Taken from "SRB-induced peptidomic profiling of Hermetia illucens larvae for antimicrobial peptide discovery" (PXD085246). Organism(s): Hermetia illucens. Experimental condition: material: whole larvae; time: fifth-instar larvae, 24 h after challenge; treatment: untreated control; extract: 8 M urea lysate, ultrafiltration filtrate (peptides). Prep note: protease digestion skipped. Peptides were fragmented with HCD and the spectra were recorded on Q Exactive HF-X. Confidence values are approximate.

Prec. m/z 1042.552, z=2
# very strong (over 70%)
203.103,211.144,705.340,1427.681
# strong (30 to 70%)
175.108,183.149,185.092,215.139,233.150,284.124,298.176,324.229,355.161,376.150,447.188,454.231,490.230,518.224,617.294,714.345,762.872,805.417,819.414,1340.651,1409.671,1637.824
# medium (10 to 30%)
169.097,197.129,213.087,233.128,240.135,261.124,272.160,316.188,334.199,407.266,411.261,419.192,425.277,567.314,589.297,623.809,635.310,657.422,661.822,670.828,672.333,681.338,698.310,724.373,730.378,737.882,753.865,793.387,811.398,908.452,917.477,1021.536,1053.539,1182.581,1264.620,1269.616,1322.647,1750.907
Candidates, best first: {"YPDAAVLSVHESASPLITTL": "99%"}
Chemical formula: C94H150N22O31 | Calculated monoisotopic mass: 2083.0837 Da | Share of listed intensity explained: 82% | Bond coverage: 15 of 19 | Protein: Uncharacterized protein (HERILL_LOCUS4010, A0A7R8UHX2) | Location: 22-41 | Organism: Hermetia illucens | Residues the ladder does not order: Y1-P2, S8-H10, T19-L20
Identified fragments:
int(TT-CO): 175.108
int(PL-CO): 183.149
int(SP): 185.092
int(TT): 203.103
int(PL): 211.144
int(PD): 213.087
y2-H2O: 215.139
a2: 233.128
y2: 233.150
b2: 261.124
int(PDA): 284.124
int(SPL): 298.176
y3-H2O: 316.188
int(PLI): 324.229
y3: 334.199
int(PDAA): 355.161
b3: 376.150
int(SPLI): 411.261
a4: 419.192
int(PLIT): 425.277
b4: 447.188
int(PDAAV): 454.231
a5: 490.230
b5: 518.224
int(PDAAVL): 567.314
a6: 589.297
b6: 617.294
b12++: 635.310
y6: 657.422
b13-H2O++: 661.822
b13++: 670.828
b14-H2O++: 705.340
b14++: 714.345
b7: 730.378
b15-H2O++: 753.865
b15++: 762.872
b16++: 819.414
b18-H2O++: 917.477
b10: 1053.539
b11: 1182.581
b12: 1269.616
b13-H2O: 1322.647
b13: 1340.651
b14-H2O: 1409.671
b14: 1427.681
b16: 1637.824
b17: 1750.907